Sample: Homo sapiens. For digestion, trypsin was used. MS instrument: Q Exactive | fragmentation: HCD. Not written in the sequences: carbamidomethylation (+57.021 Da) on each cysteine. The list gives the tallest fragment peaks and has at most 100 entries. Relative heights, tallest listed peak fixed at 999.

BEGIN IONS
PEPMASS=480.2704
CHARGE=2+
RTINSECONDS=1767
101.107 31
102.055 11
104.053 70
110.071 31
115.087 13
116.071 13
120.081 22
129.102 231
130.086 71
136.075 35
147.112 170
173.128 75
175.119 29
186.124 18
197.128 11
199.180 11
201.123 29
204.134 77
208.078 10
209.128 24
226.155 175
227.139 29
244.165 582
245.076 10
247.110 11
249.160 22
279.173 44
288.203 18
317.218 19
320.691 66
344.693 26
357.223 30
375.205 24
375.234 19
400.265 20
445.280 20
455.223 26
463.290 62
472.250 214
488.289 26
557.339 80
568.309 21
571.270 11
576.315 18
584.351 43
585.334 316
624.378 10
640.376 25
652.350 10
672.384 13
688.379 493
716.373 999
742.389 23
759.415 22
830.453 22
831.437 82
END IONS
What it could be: {"SIRDLMPK": 0.55, "TVRDLMPK": 0.30}
Measured neutral mass: 958.526 Da
Fragment ions, assuming the first: Imm-K = 101.107, Imm-M = 104.053, y1-H2O = 129.102, y1-NH3 = 130.086, y1 = 147.112, a2 = 173.128, b2 = 201.123, y2-H2O = 226.155, y2-NH3 = 227.139, y2 = 244.165, b3 = 357.223, y3 = 375.205, b4-NH3 = 455.223, b4 = 472.250, y4 = 488.289, a5 = 557.339, b5-NH3 = 568.309, b5 = 585.334, a6 = 688.379, b6 = 716.373, y6-NH3 = 742.389, y6 = 759.415